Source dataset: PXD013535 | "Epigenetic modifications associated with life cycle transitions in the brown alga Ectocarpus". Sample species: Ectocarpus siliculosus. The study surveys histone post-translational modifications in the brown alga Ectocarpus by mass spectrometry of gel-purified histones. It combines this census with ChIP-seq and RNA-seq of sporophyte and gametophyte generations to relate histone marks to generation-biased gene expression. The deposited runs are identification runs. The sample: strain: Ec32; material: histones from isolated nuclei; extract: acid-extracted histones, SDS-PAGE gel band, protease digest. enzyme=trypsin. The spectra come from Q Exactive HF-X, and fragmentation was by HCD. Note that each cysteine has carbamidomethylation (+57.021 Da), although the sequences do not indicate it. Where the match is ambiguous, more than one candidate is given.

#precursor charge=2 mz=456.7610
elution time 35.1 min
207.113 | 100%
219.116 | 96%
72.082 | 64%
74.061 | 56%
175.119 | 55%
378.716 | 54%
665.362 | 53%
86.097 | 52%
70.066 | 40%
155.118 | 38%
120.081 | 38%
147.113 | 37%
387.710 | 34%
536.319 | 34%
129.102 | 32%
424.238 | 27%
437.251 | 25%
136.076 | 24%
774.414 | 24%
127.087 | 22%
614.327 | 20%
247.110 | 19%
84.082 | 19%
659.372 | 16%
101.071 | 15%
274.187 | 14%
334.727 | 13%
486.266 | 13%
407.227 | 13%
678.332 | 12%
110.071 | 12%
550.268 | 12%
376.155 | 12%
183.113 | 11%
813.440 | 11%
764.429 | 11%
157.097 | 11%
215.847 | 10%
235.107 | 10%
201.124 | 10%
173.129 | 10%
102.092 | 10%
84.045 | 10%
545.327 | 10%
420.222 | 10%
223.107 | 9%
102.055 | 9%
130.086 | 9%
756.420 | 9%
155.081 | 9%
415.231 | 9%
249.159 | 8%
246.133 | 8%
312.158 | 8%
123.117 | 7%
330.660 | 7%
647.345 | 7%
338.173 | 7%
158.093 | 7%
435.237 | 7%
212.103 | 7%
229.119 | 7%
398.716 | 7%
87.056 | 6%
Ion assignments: 147.11: y1 +K, 545.33: y5, 659.37: y6 +N, 756.42: y7 +P, 378.72: y7^2, 813.44: y8 +G, 407.23: y8^2, 157.10: b2 +VG, 130.09: y1-NH3, 398.72: y8-NH3^2, 129.10: a2, 70.07: Imm-P, 72.08: Imm-V, 84.08: Imm-K-NH3, 86.10: Imm-L/I, 87.06: Imm-N
Shortlist:
1. VGPNADLVK (0.99)
Chemical formula: C40H69N11O13 | Monoisotopic mass: 911.5076 Da | Share of listed intensity explained: 28% | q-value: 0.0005 | Protein match: Similar to Uncharacterized protein conserved in bacteria with a cystatin-like fold (Esi_0027_0131, D7FUF8) | Position in protein: 268-276 | Observed mass: 911.507 Da | Residues the ladder does not order: A5-V8
Likely also present: M[+15.9949]VEVYVR, charge 2, m/z 456.24; its peaks: 175.12: y1, 247.11: b2, 274.19: y2, 376.16: b3, 437.25: y3, 536.32: y4, 665.36: y5, 764.43: y6